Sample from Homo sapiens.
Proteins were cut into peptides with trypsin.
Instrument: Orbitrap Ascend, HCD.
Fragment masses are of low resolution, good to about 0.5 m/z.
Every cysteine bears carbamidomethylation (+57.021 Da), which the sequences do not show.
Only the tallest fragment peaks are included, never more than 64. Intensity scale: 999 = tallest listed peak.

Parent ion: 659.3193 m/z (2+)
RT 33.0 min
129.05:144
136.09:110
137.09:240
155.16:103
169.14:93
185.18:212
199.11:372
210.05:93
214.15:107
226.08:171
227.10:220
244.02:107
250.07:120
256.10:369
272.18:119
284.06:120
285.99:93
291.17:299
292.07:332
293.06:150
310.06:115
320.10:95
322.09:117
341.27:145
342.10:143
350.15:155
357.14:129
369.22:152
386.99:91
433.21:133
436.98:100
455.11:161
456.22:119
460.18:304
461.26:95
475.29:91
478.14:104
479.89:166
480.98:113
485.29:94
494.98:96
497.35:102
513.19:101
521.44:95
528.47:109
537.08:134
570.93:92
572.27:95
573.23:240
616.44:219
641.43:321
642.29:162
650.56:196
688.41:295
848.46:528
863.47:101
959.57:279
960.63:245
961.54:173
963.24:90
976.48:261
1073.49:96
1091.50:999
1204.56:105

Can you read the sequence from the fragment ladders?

Precursor neutral mass is 1316.624 Da (m/z 659.3193, charge state 2+).

y ladder as read from the C-terminus, with water plus a proton (19.018) as the base:
y(n) 185.18: +166.16 = a gap, left open
y(n) 272.18: +87.00 = S
y(n) 460.18: +188.00 = perhaps G + M, or S + T (order unknown)
y(n) 573.23: +113.05 = L/I
y(n) 688.41: +115.18 = D
y(n) 848.46: +160.05 = C(+57.02)
y(n) 976.48: +128.02 = K/Q
y(n) 1091.50: +115.02 = D
y(n) 1204.56: +113.06 = L/I
End of the y ladder to MH+: 113.07 = L/I

So far the sequence reads LLD(K/Q)CDL(188.00 Da)S(166.16 Da), with masses in place of the unread parts. Read L as L or I.

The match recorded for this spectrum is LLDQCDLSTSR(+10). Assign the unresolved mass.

ST accounts for the 188.00 gap (calc. 188.080).
R(+10) accounts for the 166.16 gap (calc. 166.109).
Its calculated mass is 1316.627 Da, and the precursor gives 1316.624.

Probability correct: 0.99
Annotation: y9 at 1091.50 | y7 at 848.46 | a2 at 199.11 | y4 at 460.18 | y6 at 688.41 | y8 at 976.48 | y5 at 573.23 | b2 at 227.10 | y1 at 185.18 | prec-H2O²⁺ at 650.56 | y2 at 272.18 | y10 at 1204.56 | y9-H2O at 1073.49 | y4 M+1 at 461.26